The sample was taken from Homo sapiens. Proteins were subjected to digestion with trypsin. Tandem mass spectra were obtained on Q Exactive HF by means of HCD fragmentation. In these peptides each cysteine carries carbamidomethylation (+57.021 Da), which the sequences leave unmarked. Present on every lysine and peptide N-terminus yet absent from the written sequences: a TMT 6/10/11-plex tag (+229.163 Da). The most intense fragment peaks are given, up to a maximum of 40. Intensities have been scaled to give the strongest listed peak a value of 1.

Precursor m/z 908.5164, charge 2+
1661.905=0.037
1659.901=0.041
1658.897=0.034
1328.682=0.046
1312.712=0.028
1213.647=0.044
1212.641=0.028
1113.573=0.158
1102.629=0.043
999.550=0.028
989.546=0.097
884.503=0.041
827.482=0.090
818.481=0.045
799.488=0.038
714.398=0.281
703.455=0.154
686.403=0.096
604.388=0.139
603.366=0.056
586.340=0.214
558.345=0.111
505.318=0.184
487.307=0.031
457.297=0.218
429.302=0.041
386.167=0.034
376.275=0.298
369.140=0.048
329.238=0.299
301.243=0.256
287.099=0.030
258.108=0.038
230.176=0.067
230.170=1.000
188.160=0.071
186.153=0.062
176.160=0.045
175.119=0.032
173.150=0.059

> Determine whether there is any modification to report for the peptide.
Nope.

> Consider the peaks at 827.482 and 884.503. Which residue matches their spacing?
The separation is 57.021, consistent with glycine (G) at residue mass 57.021.

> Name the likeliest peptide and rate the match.
VQEQLGNDVVEK
Assignment confidence: firm, 99%

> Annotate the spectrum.
whole tag (230.170) | internal-QE (258.108) | internal-GND (287.099) | a1 (301.243) | b1 (329.238) | y1 (376.275) | internal-QEQ (386.167) | a2 (429.302) | b2 (457.297) | y2-H2O (487.307) | y2 (505.318) | a3 (558.345) | b3 (586.340) | y3 (604.388) | a4 (686.403) | y4 (703.455) | b4 (714.398) | a5 (799.488) | y5 (818.481) | b5 (827.482) | b6 (884.503) | y7 (989.546) | y8 (1102.629) | b8 (1113.573) | b9 (1212.641)

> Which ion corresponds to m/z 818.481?
The ion at m/z 818.481 is y5, corresponding to the last 5 residues (DVVEK), charge 1+.

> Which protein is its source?
Phosphomannomutase 2 (PMM2, O15305), residues 52 to 63.

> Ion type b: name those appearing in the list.
b1, b2, b3, b4, b5, b6, b8 and b9.